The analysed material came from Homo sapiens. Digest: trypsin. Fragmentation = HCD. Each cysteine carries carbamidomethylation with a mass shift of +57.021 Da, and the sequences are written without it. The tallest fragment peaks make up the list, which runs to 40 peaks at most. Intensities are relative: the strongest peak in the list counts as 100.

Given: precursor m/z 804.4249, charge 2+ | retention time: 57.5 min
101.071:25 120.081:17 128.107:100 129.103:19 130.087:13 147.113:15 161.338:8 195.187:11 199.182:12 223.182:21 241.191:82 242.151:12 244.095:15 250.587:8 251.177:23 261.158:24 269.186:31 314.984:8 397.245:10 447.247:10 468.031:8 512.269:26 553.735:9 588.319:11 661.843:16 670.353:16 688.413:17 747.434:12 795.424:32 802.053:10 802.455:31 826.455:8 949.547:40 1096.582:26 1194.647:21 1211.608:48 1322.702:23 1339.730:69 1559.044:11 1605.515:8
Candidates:
- (ac)-LLQDFFNGKELNK	99%
Modifications: acetylation on the N-terminus | Elemental formula: C74H114N18O22 | Precursor error: -0.2 ppm | Bond coverage: 6 of 12 | Measured neutral mass: 1606.835 Da | Order taken from the database: L1-L2, N7-L11
Explained peaks:
101.071 25 Q immonium
120.081 17 F immonium
128.107 100 a1
129.103 19 y1-H2O
130.087 13 y1-NH3
147.113 15 y1
161.338 8 ?
195.187 11 ?
199.182 12 ?
223.182 21 ?
241.191 82 a2
242.151 12 LQ internal
244.095 15 QD internal
250.587 8 ?
251.177 23 b2-H2O
261.158 24 y2
269.186 31 b2
314.984 8 ?
397.245 10 b3
447.247 10 ?
468.031 8 ?
512.269 26 b4
553.735 9 ?
588.319 11 ?
661.843 16 ?
670.353 16 ?
688.413 17 ?
747.434 12 ?
795.424 32 parent-H2O++
802.053 10 ?
802.455 31 y7
826.455 8 ?
949.547 40 ?
1096.582 26 y9
1194.647 21 ?
1211.608 48 y10
1322.702 23 ?
1339.730 69 ?
1559.044 11 ?
1605.515 8 ?